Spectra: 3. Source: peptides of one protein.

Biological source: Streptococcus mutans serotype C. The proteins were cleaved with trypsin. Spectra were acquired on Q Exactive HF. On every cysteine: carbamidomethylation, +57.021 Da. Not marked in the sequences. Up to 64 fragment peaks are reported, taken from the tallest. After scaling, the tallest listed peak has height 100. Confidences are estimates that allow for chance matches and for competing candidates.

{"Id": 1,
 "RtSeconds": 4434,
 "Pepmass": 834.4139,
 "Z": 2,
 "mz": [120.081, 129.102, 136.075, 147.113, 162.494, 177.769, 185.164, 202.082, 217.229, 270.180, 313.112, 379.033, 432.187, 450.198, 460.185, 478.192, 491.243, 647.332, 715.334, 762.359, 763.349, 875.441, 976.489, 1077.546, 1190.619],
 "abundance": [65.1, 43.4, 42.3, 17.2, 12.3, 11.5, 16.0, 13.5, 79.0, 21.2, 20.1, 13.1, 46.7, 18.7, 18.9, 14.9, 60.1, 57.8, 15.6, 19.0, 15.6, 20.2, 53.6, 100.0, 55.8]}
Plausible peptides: {"ESGGFITTIDGVTQDK": "99%"}
Labelled peaks: 147.113 y1; 491.243 y4; 647.332 y6; 762.359 y7; 875.441 y8; 976.489 y9; 1077.546 y10; 1190.619 y11; 478.192 b5; 129.102 y1-H2O; 313.112 b4-H2O; 450.198 a5; 202.082 internal SGG; 120.081 imm(F)

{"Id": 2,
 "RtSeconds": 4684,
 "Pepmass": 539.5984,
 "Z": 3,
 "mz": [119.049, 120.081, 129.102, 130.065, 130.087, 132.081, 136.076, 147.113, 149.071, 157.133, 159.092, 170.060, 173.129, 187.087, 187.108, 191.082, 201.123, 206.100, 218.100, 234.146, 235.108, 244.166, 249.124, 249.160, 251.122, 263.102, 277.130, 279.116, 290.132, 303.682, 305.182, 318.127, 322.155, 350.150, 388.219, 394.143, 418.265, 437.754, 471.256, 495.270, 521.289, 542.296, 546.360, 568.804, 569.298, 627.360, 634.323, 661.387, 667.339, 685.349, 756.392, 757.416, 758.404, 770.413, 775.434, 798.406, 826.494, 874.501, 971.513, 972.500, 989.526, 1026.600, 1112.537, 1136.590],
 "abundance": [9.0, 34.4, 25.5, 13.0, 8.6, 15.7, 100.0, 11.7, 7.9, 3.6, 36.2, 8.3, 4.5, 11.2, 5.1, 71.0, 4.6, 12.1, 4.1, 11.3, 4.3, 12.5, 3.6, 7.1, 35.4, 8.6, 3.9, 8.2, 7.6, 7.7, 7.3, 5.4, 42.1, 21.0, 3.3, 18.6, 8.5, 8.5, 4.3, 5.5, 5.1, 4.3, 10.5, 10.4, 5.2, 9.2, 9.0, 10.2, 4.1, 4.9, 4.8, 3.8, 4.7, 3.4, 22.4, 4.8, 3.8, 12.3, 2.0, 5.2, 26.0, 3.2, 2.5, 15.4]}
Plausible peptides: {"YWMFDVNDKLASK": "99%"}
Labelled peaks: 147.113 y1; 234.146 y2; 305.182 y3; 418.265 y4; 546.360 y5; 661.387 y6; 775.434 y7; 388.219 y7++; 874.501 y8; 437.754 y8++; 989.526 y9; 495.270 y9++; 1136.590 y10; 568.804 y10++; 634.323 y11++; 350.150 b2; 129.102 y1-H2O; 130.087 y1-NH3; 201.123 y4-NH3++; 757.416 y7-H2O; 758.404 y7-NH3; 971.513 y9-H2O; 972.500 y9-NH3; 322.155 a2; 235.108 internal FD-CO; 251.122 internal MF-CO; 263.102 internal FD; 279.116 internal MF; 290.132 internal WM-CO; 318.127 internal WM; 394.143 internal MFD; 471.256 internal NDKL; 120.081 imm(F); 136.076 imm(Y); 159.092 imm(W)

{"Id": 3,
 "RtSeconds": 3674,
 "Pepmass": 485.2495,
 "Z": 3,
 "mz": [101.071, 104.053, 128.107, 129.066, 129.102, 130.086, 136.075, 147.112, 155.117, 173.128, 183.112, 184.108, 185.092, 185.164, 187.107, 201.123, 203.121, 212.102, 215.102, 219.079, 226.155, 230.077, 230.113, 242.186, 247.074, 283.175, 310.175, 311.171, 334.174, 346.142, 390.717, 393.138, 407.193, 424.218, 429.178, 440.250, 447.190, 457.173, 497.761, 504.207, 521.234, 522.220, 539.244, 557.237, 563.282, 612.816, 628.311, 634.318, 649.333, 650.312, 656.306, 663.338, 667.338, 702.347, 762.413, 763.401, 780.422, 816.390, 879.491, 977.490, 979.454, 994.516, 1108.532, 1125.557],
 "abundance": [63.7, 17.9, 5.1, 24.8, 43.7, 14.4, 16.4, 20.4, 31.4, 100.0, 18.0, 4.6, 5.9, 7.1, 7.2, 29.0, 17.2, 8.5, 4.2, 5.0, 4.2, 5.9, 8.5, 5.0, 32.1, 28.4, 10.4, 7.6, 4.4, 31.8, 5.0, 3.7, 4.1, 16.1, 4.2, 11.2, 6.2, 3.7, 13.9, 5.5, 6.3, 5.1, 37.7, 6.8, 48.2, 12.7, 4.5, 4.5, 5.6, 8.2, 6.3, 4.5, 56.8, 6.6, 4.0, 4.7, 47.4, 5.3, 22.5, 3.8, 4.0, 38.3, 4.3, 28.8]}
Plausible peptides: {"GATVMDVLKDNYK": "99%"}
Labelled peaks: 147.112 y1; 310.175 y2; 424.218 y3; 539.244 y4; 667.338 y5; 334.174 y5++; 780.422 y6; 390.717 y6++; 879.491 y7; 440.250 y7++; 994.516 y8; 497.761 y8++; 1125.557 y9; 563.282 y9++; 612.816 y10++; 663.338 y11++; 129.066 b2; 230.113 b3; 129.102 y1-H2O; 130.086 y1-NH3; 407.193 y3-NH3; 521.234 y4-H2O; 522.220 y4-NH3; 649.333 y5-H2O; 650.312 y5-NH3; 762.413 y6-H2O; 763.401 y6-NH3; 977.490 y8-NH3; 1108.532 y9-NH3; 212.102 b3-H2O; 311.171 b4-H2O; 557.237 b6-H2O; 656.306 b7-H2O; 101.071 a2; 173.128 internal TV-CO; 183.112 internal TV-H2O; 187.107 internal DV-CO; 201.123 internal TV; 215.102 internal DV; 219.079 internal MD-CO; 230.077 internal DN; 242.186 internal LK; 247.074 internal MD; 346.142 internal VMD; 393.138 internal DNY; 447.190 internal TVMD; 104.053 imm(M); 136.075 imm(Y)

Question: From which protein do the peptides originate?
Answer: DUF4430 domain-containing protein (IGS65_004505, A0AAX1K5N0).

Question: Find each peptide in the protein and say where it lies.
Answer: GATVMDVLKDNYK (58-70), ESGGFITTIDGVTQDK (73-88), YWMFDVNDKLASK (93-105).

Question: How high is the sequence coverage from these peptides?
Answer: 42 of 129 amino acid residues (33%).